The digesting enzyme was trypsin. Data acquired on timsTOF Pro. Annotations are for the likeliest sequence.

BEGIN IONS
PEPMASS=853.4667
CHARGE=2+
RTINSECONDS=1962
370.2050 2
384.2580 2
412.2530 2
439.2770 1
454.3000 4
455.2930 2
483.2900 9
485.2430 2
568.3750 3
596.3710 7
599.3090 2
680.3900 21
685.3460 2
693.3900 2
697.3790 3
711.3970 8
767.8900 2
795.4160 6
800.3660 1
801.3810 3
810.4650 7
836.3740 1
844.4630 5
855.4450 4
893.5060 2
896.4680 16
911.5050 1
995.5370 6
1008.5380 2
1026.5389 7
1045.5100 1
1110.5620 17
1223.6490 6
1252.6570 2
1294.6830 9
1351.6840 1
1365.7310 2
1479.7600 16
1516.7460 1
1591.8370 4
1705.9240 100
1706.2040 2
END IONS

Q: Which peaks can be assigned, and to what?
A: 454.3000 [y4], 680.3900 [y6], 795.4160 [y7], 896.4680 [y8], 995.5370 [y9], 1110.5620 [y10], 1223.6490 [y11], 1294.6830 [y12], 1365.7310 [y13], 1479.7600 [y15], 412.2530 [b5], 483.2900 [b6], 596.3710 [b7], 711.3970 [b8], 810.4650 [b9], 911.5050 [b10], 1026.5389 [b11], 693.3900 [b8-H2O], 893.5060 [b10-H2O], 1008.5380 [b11-H2O], 384.2580 [a5], 455.2930 [a6], 568.3750 [a7], 844.4630 [p-H2O^2], 1705.9240 [p]

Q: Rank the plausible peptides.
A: LIGGAALDVTDPEPLPK, 99%